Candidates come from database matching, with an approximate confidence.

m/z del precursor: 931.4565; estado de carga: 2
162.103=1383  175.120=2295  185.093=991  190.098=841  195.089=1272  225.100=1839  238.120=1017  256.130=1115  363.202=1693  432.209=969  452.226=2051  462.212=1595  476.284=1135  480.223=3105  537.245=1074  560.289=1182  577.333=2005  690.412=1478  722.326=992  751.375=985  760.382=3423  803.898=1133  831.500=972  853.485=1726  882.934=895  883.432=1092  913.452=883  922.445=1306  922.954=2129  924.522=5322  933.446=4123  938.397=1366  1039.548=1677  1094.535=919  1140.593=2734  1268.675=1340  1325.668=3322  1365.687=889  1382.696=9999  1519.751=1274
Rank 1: PSASHGGQTDAYLTLTSR, probability 99%
Molecular formula: C78H124N24O29 | Calculated monoisotopic mass: 1860.8966 Da | Bond coverage: 15 of 17 | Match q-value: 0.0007 | Source protein: Telomere-associated protein RIF1 (RIF1, Q5UIP0) | Organism: Homo sapiens | Cleavage: one end was not made by the enzyme
Peak annotations: 175.120 = y1, 185.093 = b2, 195.089 = HG internal, 225.100 = SH internal, 238.120 = b3-H2O, 256.130 = b3, 363.202 = y3, 452.226 = a5, 462.212 = b5-H2O, 476.284 = y4, 480.223 = b5, 537.245 = b6, 577.333 = y5, 690.412 = y6, 722.326 = b8, 751.375 = y14-H2O^2, 760.382 = y14^2, 803.898 = y15^2, 853.485 = y7, 882.934 = y17^2, 883.432 = y17^2 isotope, 922.445 = precursor-H2O^2, 922.954 = precursor-NH3^2, 924.522 = y8, 938.397 = b10, 1039.548 = y9, 1140.593 = y10, 1325.668 = y12, 1365.687 = y13-NH3, 1382.696 = y13, 1519.751 = y14

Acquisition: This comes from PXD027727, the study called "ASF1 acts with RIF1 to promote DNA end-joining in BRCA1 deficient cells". The sample under study is from Homo sapiens. Sample conditions: strain: HEK293T; material: cells; genotype: SFB tag knock-in at endogenous RIF1 N-terminus; treatment: bait: SFB-RIF1; extract: chromatin fraction, tandem affinity purification. Digestion protease: trypsin. Instrument and fragmentation method: Q Exactive HF, HCD.